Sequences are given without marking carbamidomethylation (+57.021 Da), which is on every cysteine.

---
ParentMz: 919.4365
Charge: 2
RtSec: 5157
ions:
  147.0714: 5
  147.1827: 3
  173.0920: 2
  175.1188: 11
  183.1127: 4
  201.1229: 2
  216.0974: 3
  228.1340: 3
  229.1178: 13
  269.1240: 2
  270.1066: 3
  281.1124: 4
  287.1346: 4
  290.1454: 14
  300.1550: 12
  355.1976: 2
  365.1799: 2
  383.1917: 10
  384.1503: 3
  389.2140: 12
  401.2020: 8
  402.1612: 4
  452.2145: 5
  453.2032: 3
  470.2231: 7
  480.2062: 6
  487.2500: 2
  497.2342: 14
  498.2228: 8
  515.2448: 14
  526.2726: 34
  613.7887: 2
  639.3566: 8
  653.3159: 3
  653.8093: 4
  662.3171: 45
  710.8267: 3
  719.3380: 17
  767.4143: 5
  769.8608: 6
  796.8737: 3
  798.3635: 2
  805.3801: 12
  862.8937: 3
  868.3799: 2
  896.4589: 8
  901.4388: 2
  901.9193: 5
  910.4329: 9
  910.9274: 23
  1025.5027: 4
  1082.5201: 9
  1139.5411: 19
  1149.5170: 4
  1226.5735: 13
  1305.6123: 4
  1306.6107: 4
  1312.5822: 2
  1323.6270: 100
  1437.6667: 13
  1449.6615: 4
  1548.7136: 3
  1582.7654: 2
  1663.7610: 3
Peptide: LDATNPSGGEEQIHVDR (secure)
Molecular formula: C75H120N24O30; Monoisotopic mass: 1836.8602 Da; Precursor mass error: -1.0 ppm; Explained intensity: 87%; Bonds covered: 16 of 16; Measured neutral mass: 1836.858 Da
Fragment matches: 173.09 -> internal AT | 175.12 -> y1+ | 201.12 -> a2+ | 216.10 -> internal TN | 229.12 -> b2+ | 269.12 -> internal ATN-H2O | 287.13 -> internal ATN | 290.15 -> y2+ | 300.16 -> b3+ | 383.19 -> b4-H2O+ | 389.21 -> y3+ | 401.20 -> b4+ | 402.16 -> internal DATN | 487.25 -> a5+ | 497.23 -> b5-H2O+ | 498.22 -> b5-NH3+ | 515.24 -> b5+ | 526.27 -> y4+ | 613.79 -> y11++ | 639.36 -> y5+ | 653.32 -> y12-H2O++ | 653.81 -> y12-NH3++ | 662.32 -> y12++ | 710.83 -> y13-NH3++ | 719.34 -> y13++ | 767.41 -> y6+ | 769.86 -> y14++ | 796.87 -> y15-NH3++ | 805.38 -> y15++ | 862.89 -> y16++ | 896.46 -> y7+ | 910.43 -> precursor-H2O++ | 910.93 -> precursor-NH3++ | 1025.50 -> y8+ | 1082.52 -> y9+ | 1139.54 -> y10+ | 1226.57 -> y11+ | 1305.61 -> y12-H2O+ | 1306.61 -> y12-NH3+ | 1323.63 -> y12+ | 1437.67 -> y13+ | 1449.66 -> b14+ | 1548.71 -> b15+ | 1663.76 -> b16+

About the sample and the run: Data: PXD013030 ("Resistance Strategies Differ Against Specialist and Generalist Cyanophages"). Sample conditions: organism: Synechococcus; treatment: cyanophage infection. Proteolysis was carried out with trypsin. Which instrument and fragmentation? Q Exactive and HCD.